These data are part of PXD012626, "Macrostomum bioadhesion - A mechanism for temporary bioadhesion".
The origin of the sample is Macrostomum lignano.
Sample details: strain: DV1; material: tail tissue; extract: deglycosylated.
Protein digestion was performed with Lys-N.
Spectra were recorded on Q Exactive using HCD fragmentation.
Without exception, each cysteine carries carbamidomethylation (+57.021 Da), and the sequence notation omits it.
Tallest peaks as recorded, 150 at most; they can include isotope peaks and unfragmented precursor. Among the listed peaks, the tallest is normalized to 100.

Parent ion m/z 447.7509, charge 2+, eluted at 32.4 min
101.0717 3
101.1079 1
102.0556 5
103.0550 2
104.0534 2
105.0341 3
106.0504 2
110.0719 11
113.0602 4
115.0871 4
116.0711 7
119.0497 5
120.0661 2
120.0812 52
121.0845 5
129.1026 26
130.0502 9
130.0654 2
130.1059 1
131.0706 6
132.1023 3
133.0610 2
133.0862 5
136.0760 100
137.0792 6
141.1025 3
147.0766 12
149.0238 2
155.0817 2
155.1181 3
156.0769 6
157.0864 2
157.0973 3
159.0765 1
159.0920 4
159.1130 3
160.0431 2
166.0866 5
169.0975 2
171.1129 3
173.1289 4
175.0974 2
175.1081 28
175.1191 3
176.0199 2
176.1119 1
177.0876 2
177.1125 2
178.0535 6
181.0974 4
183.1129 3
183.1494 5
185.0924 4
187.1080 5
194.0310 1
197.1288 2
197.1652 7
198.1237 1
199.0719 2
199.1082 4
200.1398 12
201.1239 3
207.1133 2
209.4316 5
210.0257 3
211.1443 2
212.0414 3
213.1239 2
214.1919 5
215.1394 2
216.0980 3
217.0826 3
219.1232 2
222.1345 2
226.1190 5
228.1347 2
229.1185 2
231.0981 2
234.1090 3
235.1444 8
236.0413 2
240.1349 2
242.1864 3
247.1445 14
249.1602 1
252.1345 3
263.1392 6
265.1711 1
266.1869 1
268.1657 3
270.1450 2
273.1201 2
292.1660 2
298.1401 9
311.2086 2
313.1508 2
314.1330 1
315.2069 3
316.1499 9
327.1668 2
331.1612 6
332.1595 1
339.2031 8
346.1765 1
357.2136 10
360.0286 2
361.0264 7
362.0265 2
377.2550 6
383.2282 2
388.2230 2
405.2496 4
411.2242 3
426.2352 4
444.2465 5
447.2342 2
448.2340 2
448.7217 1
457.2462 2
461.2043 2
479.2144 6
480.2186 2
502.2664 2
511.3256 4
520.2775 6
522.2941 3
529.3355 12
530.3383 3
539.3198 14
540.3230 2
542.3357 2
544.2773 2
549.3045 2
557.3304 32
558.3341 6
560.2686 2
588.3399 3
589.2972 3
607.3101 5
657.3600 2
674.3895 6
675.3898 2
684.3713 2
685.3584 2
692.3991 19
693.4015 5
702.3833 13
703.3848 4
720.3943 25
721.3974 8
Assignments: a1 (101.1079), immonium Y (136.0760), immonium Y 13C (137.0792), y2-H2O (157.0973), y2 (175.1081), y2 13C (176.1119), a2 (214.1919), b2 (242.1864), internal LDS-H2O (298.1401), internal LDS (316.1499), b3-H2O (339.2031), b3 (357.2136), b4-H2O (426.2352), b4 (444.2465), internal DSIY (479.2144), internal DSIY 13C (480.2186), y5-H2O (520.2775), a5 (529.3355), a5 13C (530.3383), b5-H2O (539.3198), b5-H2O 13C (540.3230), b5 (557.3304), b5 13C (558.3341), a6 (692.3991), a6 13C (693.4015), b6-H2O (702.3833), b6-H2O 13C (703.3848), b6 (720.3943), b6 13C (721.3974)
Assignment: KLDSIYVG
Conf.: 99%
Mods: none | Formula: C41H67N9O13 | Intensity explained: 43% | Bond coverage: 5 of 7 | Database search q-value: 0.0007 | Precursor neutral mass: 893.487 Da | Order not fixed by the main ion series: K1-L2, V7-G8